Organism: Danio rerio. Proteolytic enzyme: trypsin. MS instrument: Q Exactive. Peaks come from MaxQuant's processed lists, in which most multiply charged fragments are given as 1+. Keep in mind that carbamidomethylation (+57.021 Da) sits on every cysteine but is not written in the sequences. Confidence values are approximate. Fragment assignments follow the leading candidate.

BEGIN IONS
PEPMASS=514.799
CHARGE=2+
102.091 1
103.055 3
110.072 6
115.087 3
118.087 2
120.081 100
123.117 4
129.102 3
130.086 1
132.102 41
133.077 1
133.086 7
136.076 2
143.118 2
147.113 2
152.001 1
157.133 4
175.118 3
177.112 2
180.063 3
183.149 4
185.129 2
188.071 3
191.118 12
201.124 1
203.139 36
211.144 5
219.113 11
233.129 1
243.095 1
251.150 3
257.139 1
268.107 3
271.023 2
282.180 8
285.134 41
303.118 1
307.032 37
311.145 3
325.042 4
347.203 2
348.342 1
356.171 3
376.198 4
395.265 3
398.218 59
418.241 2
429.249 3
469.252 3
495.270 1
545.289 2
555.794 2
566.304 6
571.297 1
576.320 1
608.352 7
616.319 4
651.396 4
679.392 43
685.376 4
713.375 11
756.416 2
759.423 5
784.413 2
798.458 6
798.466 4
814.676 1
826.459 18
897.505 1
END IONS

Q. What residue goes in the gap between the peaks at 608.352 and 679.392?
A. Difference 71.040, in line with alanine (A) (residue mass 71.037).

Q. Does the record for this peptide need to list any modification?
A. The answer is no.

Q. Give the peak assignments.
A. {"y1 +L": 132.102, "y2 +A": 203.139, "b2 +FH": 285.134, "b3 +L": 398.218, "b4 +P": 495.270, "b5 +I": 608.352, "b6 +A": 679.392, "b7 +F": 826.459, "b8 +A": 897.505, "y2-18": 185.129, "a2": 257.139, "a6": 651.396, "a7": 798.466, "LP-28 internal": 183.149, "AF-28 internal": 191.118, "LP internal": 211.144, "AF internal": 219.113, "HL internal": 251.150, "PIA internal": 282.180, "LPIA internal": 395.265, "PIAF internal": 429.249, "imm(H)": 110.072, "imm(F)": 120.081}

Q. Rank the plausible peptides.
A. FHLPIAFAL
Posterior probability: 0.99
Other contenders: nothing close